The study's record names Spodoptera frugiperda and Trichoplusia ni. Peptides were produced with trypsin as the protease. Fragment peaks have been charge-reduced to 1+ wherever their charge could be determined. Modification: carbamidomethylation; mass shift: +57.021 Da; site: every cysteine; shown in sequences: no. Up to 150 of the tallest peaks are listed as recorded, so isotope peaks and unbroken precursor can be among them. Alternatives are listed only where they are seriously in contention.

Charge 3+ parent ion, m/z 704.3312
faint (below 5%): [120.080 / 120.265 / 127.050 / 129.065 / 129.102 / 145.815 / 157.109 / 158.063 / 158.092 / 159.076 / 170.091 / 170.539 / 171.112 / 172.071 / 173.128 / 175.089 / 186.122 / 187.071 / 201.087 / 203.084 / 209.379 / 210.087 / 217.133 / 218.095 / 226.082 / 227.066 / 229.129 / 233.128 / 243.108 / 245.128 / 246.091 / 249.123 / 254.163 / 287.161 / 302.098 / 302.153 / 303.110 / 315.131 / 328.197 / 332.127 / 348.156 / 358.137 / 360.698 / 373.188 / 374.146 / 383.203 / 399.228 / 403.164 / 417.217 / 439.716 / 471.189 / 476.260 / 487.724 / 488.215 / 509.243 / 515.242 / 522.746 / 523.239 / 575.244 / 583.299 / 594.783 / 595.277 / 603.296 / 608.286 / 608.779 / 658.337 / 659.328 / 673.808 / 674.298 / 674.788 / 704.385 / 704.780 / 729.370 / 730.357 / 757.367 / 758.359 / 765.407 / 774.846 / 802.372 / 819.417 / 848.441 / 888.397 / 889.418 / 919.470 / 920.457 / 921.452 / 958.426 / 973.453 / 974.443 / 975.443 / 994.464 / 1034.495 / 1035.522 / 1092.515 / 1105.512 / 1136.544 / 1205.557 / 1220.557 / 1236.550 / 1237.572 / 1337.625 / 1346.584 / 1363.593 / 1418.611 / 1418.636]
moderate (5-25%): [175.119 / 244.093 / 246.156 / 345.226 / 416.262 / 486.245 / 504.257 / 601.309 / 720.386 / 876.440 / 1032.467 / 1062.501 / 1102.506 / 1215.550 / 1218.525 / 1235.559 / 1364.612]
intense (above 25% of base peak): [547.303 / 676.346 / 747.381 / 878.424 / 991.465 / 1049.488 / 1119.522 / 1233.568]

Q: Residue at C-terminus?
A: The residue is arginine (R).

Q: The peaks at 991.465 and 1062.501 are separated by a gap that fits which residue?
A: Observed difference: 71.036. Matching residue: alanine (A). Residue mass: 71.037.

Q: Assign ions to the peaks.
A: 120.08 [Imm-F] | 129.07 [internal-AG] | 157.11 [y1-H2O] | 158.09 [y1-NH3] | 159.08 [internal-DA-CO] | 171.11 [internal-AV] | 172.07 [internal-GN] | 175.09 [internal-MA-CO] | 175.12 [y1] | 187.07 [internal-DA] | 201.09 [internal-AE] | 203.08 [internal-MA] | 217.13 [internal-PF-CO] | 218.10 [internal-NM-CO] | 229.13 [y2-NH3] | 243.11 [internal-AGN] | 244.09 [internal-QD] | 245.13 [internal-PF] | 246.09 [internal-NM] | 246.16 [y2] | 254.16 [b2] | 302.15 [internal-MAV] | 303.11 [internal-GNM] | 315.13 [internal-QDA] | 328.20 [y3-NH3] | 332.13 [internal-MAE] | 345.23 [y3] | 348.16 [internal-PYS] | 358.14 [internal-DAGN] | 373.19 [internal-PFQ] | 403.16 [internal-AEMA] | 416.26 [y4] | 439.72 [y8++] | 476.26 [a4] | 486.25 [b4-H2O] | 487.72 [b8-NH3++] | 488.22 [internal-PFQD] | 504.26 [b4] | 522.75 [b9-H2O++] | 523.24 [b9-NH3++] | 547.30 [y5] | 583.30 [b5-H2O] | 601.31 [b5] | 608.29 [b11-H2O++] | 608.78 [b11-NH3++] | 658.34 [y6-H2O] | 673.81 [b12-H2O++] | 674.30 [b12-NH3++] | 676.35 [y6] | 729.37 [y7-H2O] | 747.38 [y7] | 848.44 [a7] | 876.44 [b7] | 878.42 [y8] | 973.45 [b8-H2O] | 974.44 [b8-NH3] | 975.44 [y9-NH3] | 991.47 [b8] | 1032.47 [y10-NH3] | 1049.49 [y10] | 1062.50 [b9] | 1102.51 [b10-NH3] | 1119.52 [b10] | 1215.55 [b11-H2O] | 1218.53 [y12-NH3] | 1233.57 [b11] | 1235.56 [y12] | 1364.61 [b12] | 1418.61 [b13-NH3]

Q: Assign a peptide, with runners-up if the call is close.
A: RPYSPFQDAGNMAEMAVAR
Confidence: almost certain

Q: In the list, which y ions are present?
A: y1, y2, y3, y4, y5, y6, y7, y8, y10 and y12.